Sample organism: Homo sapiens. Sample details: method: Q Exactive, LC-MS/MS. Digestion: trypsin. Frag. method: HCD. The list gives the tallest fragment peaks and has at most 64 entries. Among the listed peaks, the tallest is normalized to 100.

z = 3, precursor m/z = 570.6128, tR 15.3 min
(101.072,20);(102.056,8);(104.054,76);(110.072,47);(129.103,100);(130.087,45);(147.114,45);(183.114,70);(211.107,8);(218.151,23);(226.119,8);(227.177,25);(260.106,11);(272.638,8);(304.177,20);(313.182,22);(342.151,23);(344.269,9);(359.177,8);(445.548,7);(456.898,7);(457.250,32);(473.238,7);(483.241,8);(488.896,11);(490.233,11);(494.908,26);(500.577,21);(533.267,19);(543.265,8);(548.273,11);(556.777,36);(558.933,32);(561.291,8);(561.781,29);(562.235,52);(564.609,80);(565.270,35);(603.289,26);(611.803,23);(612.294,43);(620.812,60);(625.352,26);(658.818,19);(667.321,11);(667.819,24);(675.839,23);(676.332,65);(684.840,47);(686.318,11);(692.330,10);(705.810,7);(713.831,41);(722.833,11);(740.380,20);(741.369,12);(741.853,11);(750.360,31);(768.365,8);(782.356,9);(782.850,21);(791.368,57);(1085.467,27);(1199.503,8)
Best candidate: (-17.03)-QVMQQRSEDNARHK
Confidence: 99%
Not ruled out: none
Chemical formula: C68H112N26O24S
Precursor mass error: +6.0 ppm
Source protein: Desmoplakin (DSP, P15924)
Neutral mass: 1708.817 Da
Order taken from the database: Q1-V2, R6-E8, A11-R12
Peak labels:
(101.072,20) <imm(Q)>;(102.056,8) <imm(E)>;(104.054,76) <imm(M)>;(110.072,47) <imm(H)>;(129.103,100) <y1-H2O>;(130.087,45) <y1-NH3>;(147.114,45) <y1>;(183.114,70) <a2>;(211.107,8) <b2>;(218.151,23) <?>;(226.119,8) <?>;(227.177,25) <?>;(260.106,11) <int(MQ)>;(272.638,8) <?>;(304.177,20) <?>;(313.182,22) <y5 2+>;(342.151,23) <b3>;(344.269,9) <?>;(359.177,8) <int(VMQ)>;(445.548,7) <?>;(456.898,7) <y11 3+>;(457.250,32) <?>;(473.238,7) <?>;(483.241,8) <?>;(488.896,11) <?>;(490.233,11) <?>;(494.908,26) <?>;(500.577,21) <y12 3+>;(533.267,19) <?>;(543.265,8) <?>;(548.273,11) <y9-NH3 2+>;(556.777,36) <y9 2+>;(558.933,32) <?>;(561.291,8) <?>;(561.781,29) <?>;(562.235,52) <?>;(564.609,80) <precursor-H2O 3+>;(565.270,35) <?>;(603.289,26) <?>;(611.803,23) <y10-H2O 2+>;(612.294,43) <y10-NH3 2+>;(620.812,60) <y10 2+>;(625.352,26) <y5>;(658.818,19) <?>;(667.321,11) <?>;(667.819,24) <?>;(675.839,23) <y11-H2O 2+>;(676.332,65) <y11-NH3 2+>;(684.840,47) <y11 2+>;(686.318,11) <?>;(692.330,10) <?>;(705.810,7) <?>;(713.831,41) <b12 2+>;(722.833,11) <?>;(740.380,20) <y6>;(741.369,12) <?>;(741.853,11) <y12-NH3 2+>;(750.360,31) <y12 2+>;(768.365,8) <?>;(782.356,9) <b13 2+>;(782.850,21) <?>;(791.368,57) <?>;(1085.467,27) <b9>;(1199.503,8) <b10>